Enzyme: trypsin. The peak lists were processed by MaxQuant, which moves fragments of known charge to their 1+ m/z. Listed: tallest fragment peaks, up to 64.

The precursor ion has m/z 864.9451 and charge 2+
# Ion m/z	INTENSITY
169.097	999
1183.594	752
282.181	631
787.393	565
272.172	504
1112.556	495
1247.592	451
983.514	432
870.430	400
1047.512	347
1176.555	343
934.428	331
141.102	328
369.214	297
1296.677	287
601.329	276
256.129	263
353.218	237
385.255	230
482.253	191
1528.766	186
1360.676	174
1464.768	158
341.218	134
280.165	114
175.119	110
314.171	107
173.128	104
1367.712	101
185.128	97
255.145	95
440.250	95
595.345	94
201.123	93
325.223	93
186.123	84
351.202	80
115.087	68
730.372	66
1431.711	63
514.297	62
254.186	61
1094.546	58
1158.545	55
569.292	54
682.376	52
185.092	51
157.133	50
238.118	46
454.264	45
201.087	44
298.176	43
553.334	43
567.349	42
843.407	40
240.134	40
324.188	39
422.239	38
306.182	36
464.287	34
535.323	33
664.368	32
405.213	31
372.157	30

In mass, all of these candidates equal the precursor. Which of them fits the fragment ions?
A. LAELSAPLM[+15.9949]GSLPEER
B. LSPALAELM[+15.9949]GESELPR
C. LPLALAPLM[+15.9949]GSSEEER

B fits best. Series b and y, matched ions: 10 for A, 19 for B and 2 for C.

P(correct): 0.99
Peak identities:
- 175.119: y1
- 272.172: y2
- 385.255: y3
- 514.297: y4
- 601.329: y5
- 730.372: y6
- 787.393: y7
- 934.428: y8
- 1047.512: y9
- 1176.555: y10
- 1247.592: y11
- 1360.676: y12
- 1431.711: y13
- 1528.766: y14
- 201.123: b2
- 298.176: b3
- 369.214: b4
- 553.334: b6
- 682.376: b7
- 255.145: y2-NH3
- 870.430: y8-CH4SO
- 983.514: y9-CH4SO
- 1112.556: y10-CH4SO
- 1158.545: y10-H2O
- 1183.594: y11-CH4SO
- 1296.677: y12-CH4SO
- 1367.712: y13-CH4SO
- 1464.768: y14-CH4SO
- 280.165: b3-H2O
- 351.202: b4-H2O
- 464.287: b5-H2O
- 535.323: b6-H2O
- 664.368: b7-H2O
- 173.128: a2
- 341.218: a4
- 141.102: internal-PA-CO
- 157.133: internal-AL-CO
- 169.097: internal-PA
- 185.092: internal-SP
- 185.128: internal-AL
- 201.087: internal-AE
- 238.118: internal-SPA-H2O
- 256.129: internal-SPA
- 282.181: internal-PAL
- 314.171: internal-LAE
- 353.218: internal-PALA
- 595.345: internal-PALAEL